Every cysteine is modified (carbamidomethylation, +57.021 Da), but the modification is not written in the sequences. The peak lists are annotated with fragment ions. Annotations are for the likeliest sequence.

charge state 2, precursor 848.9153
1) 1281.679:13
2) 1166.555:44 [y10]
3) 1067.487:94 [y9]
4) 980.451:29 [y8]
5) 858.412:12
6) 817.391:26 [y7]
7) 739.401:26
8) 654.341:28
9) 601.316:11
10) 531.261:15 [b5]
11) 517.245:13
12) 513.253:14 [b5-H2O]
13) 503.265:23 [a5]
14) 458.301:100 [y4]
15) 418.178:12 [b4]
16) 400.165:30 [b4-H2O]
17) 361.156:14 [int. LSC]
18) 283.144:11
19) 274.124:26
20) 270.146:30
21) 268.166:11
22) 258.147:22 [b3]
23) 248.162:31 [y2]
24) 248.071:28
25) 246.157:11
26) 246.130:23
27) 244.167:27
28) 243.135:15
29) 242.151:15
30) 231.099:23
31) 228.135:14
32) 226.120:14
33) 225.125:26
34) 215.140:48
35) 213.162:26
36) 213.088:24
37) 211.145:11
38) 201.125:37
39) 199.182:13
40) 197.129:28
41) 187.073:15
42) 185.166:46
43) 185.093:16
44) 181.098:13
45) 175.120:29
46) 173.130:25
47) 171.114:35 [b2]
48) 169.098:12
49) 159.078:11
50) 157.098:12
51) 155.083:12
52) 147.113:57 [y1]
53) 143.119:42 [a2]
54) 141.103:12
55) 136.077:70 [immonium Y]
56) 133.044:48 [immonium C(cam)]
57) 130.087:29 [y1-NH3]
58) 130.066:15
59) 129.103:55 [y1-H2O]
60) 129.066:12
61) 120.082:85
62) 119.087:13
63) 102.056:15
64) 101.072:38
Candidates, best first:
1. GLSCLVSYQ[Deamidated]DDPLTK: near certain, 99%
PTMs: deamidation on Q9 | Elemental formula: C73H117N17O27S | Calculated monoisotopic mass: 1695.8026 Da | Mass error: +7.9 ppm | Share of listed intensity explained: 46% | Organism: Homo sapiens | Residues whose order the peaks leave open: G1-L2, Q9-D11, P12-L13

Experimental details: The origin of the sample is Homo sapiens. enzyme=trypsin. Precursor fragmentation: HCD.